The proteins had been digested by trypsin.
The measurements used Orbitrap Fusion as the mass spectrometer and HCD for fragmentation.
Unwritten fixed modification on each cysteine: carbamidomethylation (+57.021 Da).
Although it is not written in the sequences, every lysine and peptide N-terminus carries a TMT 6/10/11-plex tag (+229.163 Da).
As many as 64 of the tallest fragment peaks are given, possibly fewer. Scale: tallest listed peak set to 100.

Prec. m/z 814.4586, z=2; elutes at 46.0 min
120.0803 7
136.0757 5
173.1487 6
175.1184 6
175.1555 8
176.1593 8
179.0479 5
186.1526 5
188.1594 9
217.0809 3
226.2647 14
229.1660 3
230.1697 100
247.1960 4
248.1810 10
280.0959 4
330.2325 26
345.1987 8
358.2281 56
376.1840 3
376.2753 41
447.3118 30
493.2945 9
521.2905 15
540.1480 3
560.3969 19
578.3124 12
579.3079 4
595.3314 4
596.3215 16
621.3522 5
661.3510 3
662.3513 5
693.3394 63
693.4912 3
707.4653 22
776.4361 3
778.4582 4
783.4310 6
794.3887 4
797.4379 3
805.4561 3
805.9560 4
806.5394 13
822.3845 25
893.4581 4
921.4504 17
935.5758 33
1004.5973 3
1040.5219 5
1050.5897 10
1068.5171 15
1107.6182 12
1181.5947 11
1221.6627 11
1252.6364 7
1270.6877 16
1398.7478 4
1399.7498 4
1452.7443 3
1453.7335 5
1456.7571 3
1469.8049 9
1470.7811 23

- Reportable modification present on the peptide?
  Yes, as follows: deamidation on N4.

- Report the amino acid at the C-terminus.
  K, that is, lysine.

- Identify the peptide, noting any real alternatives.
  * QYGN(deam)EVFLAK	confident

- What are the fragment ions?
  120.08 = imm. F, 136.08 = imm. Y, 230.17 = whole tag, 330.23 = a1, 358.23 = b1, 376.18 = EVF internal, 376.28 = y1, 447.31 = y2, 493.29 = a2, 521.29 = b2, 560.40 = y3, 578.31 = b3, 693.34 = b4, 707.47 = y4, 794.39 = a5, 805.46 = precursor-H2O^2, 805.96 = precursor-H2O^2 13C, 806.54 = y5, 822.38 = b5, 893.46 = a6, 921.45 = b6, 935.58 = y6, 1040.52 = a7, 1068.52 = b7, 1107.62 = y8, 1181.59 = b8, 1252.64 = b9, 1270.69 = y9

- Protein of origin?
  T-complex protein 1 subunit theta (CCT8, P50990), residues 172 to 181.